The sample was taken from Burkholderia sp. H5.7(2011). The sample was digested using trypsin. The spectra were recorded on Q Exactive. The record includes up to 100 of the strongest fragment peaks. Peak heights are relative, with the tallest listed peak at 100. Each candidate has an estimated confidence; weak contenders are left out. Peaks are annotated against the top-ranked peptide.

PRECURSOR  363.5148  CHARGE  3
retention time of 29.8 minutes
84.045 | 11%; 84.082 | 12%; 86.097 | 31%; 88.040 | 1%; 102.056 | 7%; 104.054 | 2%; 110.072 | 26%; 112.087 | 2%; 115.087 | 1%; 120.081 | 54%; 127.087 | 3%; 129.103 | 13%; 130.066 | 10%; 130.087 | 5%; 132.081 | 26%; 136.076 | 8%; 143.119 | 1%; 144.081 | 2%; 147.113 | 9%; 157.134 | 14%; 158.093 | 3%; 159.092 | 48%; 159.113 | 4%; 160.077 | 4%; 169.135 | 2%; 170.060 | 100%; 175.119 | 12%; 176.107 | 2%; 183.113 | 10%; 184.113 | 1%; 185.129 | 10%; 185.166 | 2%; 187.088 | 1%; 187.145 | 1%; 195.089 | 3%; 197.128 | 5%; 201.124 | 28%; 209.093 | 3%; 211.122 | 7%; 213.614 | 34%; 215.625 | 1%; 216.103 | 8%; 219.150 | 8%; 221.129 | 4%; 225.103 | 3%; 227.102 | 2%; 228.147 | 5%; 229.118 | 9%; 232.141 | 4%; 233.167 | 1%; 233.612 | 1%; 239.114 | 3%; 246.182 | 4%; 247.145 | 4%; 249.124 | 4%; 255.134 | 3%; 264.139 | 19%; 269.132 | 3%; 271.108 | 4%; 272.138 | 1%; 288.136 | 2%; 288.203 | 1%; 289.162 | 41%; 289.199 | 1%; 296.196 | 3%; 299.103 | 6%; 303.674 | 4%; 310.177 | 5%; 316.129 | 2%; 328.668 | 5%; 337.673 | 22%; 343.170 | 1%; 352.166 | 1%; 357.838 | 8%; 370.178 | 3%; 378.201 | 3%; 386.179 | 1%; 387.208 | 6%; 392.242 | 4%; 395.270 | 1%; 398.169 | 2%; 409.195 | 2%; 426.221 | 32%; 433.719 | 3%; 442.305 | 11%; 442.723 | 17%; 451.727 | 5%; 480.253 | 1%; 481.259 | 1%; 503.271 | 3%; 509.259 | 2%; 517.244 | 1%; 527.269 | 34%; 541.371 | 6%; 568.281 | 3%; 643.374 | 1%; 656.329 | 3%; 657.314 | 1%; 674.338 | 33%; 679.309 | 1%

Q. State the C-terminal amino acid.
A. Arginine, i.e. R.

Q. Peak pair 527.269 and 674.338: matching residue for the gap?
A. The residue mass of phenylalanine (F) is 147.068, which matches the gap of 147.069.

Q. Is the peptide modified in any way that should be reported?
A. No, none to report.

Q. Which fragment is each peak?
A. y1 +R = 175.119, y2 +G = 232.141, y3 +G = 289.162, y4 +H = 426.221, y4(2+) = 213.614, y5 +T = 527.269, y5(2+) = 264.139, y6 +F = 674.338, y6(2+) = 337.673, y7(2+) +V = 387.208, y8(2+) +E = 451.727, b2 +WE = 316.129, y1-NH3 = 158.093, y3-NH3 = 272.138, y4-NH3 = 409.195, y5-H2O = 509.259, y5-H2O(2+) = 255.134, y6-H2O = 656.329, y6-NH3 = 657.314, y6-H2O(2+) = 328.668, y7-H2O(2+) = 378.201, y8-H2O(2+) = 442.723, a2 = 288.136, parent-NH3(3+) = 357.838, int(HG) = 195.089, int(EV-CO) = 201.124, int(VF-CO) = 219.150, int(FT-CO) = 221.129, int(EV) = 229.118, int(TH) = 239.114, int(VF) = 247.145, int(FT) = 249.124, immonium E-H2O = 84.045, immonium E = 102.056, immonium H = 110.072, immonium R-NH3 = 112.087, immonium F = 120.081, immonium W = 159.092

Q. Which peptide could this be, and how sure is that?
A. WEVFTHGGR - 0.99

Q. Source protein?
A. Imidazole glycerol phosphate synthase subunit HisF (hisF, B4XNK4, Burkholderia cepacia), residues 144 to 152 (shared; other genes: 1).

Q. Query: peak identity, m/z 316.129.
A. The annotation at m/z 316.129 is b2, which stands for the first 2 residues (WE), charge 1+.

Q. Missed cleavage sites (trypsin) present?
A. None.